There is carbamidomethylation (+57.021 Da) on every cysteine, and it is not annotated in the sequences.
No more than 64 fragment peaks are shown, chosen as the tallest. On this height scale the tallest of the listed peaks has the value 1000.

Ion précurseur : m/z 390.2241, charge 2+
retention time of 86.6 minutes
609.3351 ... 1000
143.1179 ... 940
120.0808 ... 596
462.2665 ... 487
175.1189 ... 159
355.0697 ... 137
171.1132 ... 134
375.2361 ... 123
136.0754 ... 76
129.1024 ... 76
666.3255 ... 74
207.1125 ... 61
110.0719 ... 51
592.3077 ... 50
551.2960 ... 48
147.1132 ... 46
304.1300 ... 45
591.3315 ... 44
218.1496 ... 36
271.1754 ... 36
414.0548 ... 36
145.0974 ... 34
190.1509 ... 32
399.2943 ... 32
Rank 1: GIFSSIR
Estimated probability: 0.95
PTMs: none; Molecular formula: C35H58N10O10; Calculated monoisotopic mass: 778.4337 Da; Mass error: -0.1 ppm; Intensity explained: 81%; Bond coverage: 4 of 6; From protein: Uncharacterized mitochondrial carrier YPR011C (YPR011C, Q12251); Species: Saccharomyces cerevisiae; Observed mass: 778.434 Da
Peak assignments: 120.0808: immonium F; 143.1179: a2; 171.1132: b2; 175.1189: y1; 271.1754: y2-17; 375.2361: y3; 462.2665: y4; 592.3077: y5-17; 609.3351: y5

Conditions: The sample was sourced from Saccharomyces cerevisiae. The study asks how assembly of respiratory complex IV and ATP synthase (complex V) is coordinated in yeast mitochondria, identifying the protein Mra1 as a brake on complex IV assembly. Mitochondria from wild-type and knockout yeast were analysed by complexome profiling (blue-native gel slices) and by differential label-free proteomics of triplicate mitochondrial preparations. Conditions of this sample: material: mitochondria. Cleaved with trypsin. Data acquired on Orbitrap Exploris 480.